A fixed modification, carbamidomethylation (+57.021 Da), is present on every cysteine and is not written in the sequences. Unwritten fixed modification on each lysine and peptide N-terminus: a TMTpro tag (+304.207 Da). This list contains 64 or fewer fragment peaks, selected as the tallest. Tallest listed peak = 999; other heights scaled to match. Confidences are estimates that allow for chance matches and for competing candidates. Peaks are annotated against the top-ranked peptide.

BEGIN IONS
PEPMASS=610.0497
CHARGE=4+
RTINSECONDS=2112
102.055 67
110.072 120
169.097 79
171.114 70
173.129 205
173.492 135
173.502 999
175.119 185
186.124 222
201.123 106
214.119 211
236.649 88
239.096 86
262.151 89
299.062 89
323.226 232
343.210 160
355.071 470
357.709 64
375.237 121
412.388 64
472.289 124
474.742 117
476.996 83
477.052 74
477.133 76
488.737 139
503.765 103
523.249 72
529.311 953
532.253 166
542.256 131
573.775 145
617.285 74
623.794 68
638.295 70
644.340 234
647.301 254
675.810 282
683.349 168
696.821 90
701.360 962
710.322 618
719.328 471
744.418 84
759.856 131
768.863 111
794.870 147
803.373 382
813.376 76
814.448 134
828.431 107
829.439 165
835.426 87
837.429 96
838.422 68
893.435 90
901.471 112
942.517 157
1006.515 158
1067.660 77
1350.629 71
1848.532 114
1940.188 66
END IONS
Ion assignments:
y1 +R: 175.119
y2 +S: 262.151
y3 +L: 375.237
y4 +P: 472.289
y4²⁺: 236.649
y5 +G: 529.311
y6 +D: 644.340
y7 +G: 701.360
y8 +L: 814.448
y9 +S: 901.471
b7²⁺: 488.737
b8²⁺ +S: 532.253
b10²⁺ +TE: 647.301
b11 +G: 1350.629
b11²⁺: 675.810
b12²⁺ +S: 719.328
b13²⁺ +V: 768.863
y7-H2O: 683.349
b8-H2O²⁺: 523.249
b9-H2O²⁺: 573.775
b10-H2O²⁺: 638.295
b12-H2O²⁺: 710.322
b13-H2O²⁺: 759.856
b14-H2O²⁺: 803.373
internal-LG: 171.114
internal-SL-CO: 173.129
internal-SL: 201.123
imm E: 102.055
imm H: 110.072
Putative peptide: SSSGSEHSTEGSVSLGDGPLSR 0.99
Molecular formula: C92[13C]7H162N28[15N]2O41 | Error: +0.3 ppm | Share of listed intensity explained: 57% | Bonds covered: 14 of 21 | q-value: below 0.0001 | Protein match: La-related protein 4 (Larp4, Q8BWW4) | Location: 376-397 | Protein's organism: Mus musculus

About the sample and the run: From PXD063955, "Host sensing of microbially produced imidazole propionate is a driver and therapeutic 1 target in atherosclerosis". Sample source (organism): Mus musculus. Proteins were cut into peptides with trypsin. Acquired on Orbitrap Fusion with HCD.